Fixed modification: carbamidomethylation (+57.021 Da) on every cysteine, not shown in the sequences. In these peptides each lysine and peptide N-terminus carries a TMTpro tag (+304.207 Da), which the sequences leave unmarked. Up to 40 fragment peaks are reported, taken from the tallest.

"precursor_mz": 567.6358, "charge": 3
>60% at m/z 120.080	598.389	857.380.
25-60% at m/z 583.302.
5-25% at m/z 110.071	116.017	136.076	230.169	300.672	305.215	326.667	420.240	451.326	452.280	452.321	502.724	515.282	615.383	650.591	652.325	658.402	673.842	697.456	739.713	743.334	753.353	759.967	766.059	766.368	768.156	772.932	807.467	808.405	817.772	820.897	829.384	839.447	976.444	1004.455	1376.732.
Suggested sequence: DYCNFVFK, probability 0.99
Modifications: only the fixed ones
Calculated monoisotopic mass: 1699.8889 Da
Precursor error: -2.0 ppm
Bonds covered: 7 of 7
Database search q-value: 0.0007
Neutral mass: 1699.886 Da
Stretches of unproven order: none
Peak identities: Imm-F = 120.080, y2 = 598.389, b4 = 857.380, b2 = 583.302, Imm-Y = 136.076, b3 = 743.334, b1 = 420.240, y1 = 451.326, a4 = 829.384, whole tag = 305.215, b5 = 1004.455, y3 = 697.456

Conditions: organism=Homo sapiens. Recorded for this sample: run type: fraction series; material: spinal cord tissue; extract: high-pH reversed-phase peptide fraction; fraction: 06. Peptides were produced with trypsin as the protease. Instrument and fragmentation method: Orbitrap Astral, HCD.